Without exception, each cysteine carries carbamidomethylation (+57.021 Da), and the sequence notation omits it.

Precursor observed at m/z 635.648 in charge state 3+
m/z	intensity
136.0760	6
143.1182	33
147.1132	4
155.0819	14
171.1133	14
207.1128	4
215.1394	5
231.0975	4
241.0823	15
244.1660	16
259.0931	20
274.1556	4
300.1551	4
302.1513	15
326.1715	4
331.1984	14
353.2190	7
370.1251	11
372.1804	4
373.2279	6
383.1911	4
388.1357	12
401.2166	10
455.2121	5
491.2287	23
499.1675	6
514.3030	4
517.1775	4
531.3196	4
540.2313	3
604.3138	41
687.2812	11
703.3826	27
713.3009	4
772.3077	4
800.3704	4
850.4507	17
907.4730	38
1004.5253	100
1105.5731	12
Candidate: GIEEEEITPGFVLCSPK, 0.99
PTMs: only the fixed ones; Calculated mass: 1903.9237 Da; Cleavages seen: 13 of 16; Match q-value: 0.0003; Taxon: Sordaria macrospora; Measured neutral mass: 1903.922 Da; Order taken from the database: G1-I2
Ions assigned:
136.0760	6	unassigned
143.1182	33	a2
147.1132	4	y1
155.0819	14	int. PG
171.1133	14	b2
207.1128	4	unassigned
215.1394	5	int. IT
231.0975	4	int. EE-CO
241.0823	15	int. EE-H2O
244.1660	16	y2
259.0931	20	int. EE
274.1556	4	unassigned
300.1551	4	b3
302.1513	15	int. PGF
326.1715	4	unassigned
331.1984	14	y3
353.2190	7	unassigned
370.1251	11	int. EEE-H2O
372.1804	4	int. IEE
373.2279	6	unassigned
383.1911	4	unassigned
388.1357	12	int. EEE
401.2166	10	int. PGFV
455.2121	5	unassigned
491.2287	23	y4
499.1675	6	unassigned
514.3030	4	int. PGFVL
517.1775	4	int. EEEE
531.3196	4	unassigned
540.2313	3	b5-H2O
604.3138	41	y5
687.2812	11	b6
703.3826	27	y6
713.3009	4	unassigned
772.3077	4	unassigned
800.3704	4	b7
850.4507	17	y7
907.4730	38	y8
1004.5253	100	y9
1105.5731	12	y10

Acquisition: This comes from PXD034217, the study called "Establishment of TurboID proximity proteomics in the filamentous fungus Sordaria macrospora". This sample is of Sordaria macrospora origin. Sample conditions: material: mycelium; medium: Sordaria Westergaard's medium with 50 nM biotin and 40 mg/L arginine; time: 4 days growth; treatment: biotin boost 10 µM, 30 min; extract: biotin affinity purification (Strep-Tactin). Enzyme: trypsin. The spectra were recorded on Q Exactive HF. Note that fragments of known charge are reported as if singly charged.